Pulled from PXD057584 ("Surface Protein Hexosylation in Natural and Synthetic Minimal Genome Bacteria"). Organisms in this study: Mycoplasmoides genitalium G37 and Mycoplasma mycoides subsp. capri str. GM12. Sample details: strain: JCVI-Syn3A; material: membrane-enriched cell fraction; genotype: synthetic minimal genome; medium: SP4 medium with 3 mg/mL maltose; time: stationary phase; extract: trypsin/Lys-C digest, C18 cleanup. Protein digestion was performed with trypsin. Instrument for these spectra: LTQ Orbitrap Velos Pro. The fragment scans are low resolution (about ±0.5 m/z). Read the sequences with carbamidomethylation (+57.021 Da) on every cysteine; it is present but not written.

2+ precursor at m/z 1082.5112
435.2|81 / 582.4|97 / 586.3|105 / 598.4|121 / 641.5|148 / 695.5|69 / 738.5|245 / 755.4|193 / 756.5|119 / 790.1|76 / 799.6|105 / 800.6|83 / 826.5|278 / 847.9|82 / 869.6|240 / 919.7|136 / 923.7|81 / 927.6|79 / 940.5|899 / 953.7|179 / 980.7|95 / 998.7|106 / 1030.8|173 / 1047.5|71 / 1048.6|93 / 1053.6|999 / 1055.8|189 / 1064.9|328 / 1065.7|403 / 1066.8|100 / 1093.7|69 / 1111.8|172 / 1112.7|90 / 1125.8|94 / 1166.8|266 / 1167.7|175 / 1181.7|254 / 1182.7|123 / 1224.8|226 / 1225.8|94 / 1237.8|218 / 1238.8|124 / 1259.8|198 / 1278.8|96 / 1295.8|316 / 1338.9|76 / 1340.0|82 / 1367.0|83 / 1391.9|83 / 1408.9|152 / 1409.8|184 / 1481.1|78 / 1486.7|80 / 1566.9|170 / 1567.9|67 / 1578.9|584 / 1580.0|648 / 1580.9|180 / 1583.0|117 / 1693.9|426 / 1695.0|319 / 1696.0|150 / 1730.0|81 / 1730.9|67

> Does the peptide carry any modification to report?
None to report.

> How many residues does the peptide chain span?
Its length is 19 residues.

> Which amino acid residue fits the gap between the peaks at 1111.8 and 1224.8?
The gap is 113.0, which matches leucine or isoleucine (L/I), residue mass 113.1.

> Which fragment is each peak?
641.5 y5, 755.4 y6, 826.5 y7, 940.5 y8, 1053.6 y9, 1166.8 y10, 1237.8 y11, 1578.9 y14, 790.1 y14++, 1693.9 y15, 953.7 y17++, 586.3 b5, 927.6 b8, 1111.8 b10, 1224.8 b11, 1338.9 b12, 1409.8 b13, 738.5 y6-NH3, 1093.7 b10-H2O, 756.5 y6 13C, 1112.7 b10 13C, 1167.7 y10 13C, 1225.8 b11 13C, 1238.8 y11 13C, 1580.0 y14 13C, 1695.0 y15 13C

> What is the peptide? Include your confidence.
  EELVDPDEAILNANSTYDR (0.90)

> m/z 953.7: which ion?
Ion y17++ is the peak at m/z 953.7: the last 17 residues (LVDPDEAILNANSTYDR), charge 2+.

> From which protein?
DNA 3'-5' helicase (TS59_0844, A0AAE2EID3, Mycoplasma mycoides), residues 155 to 173.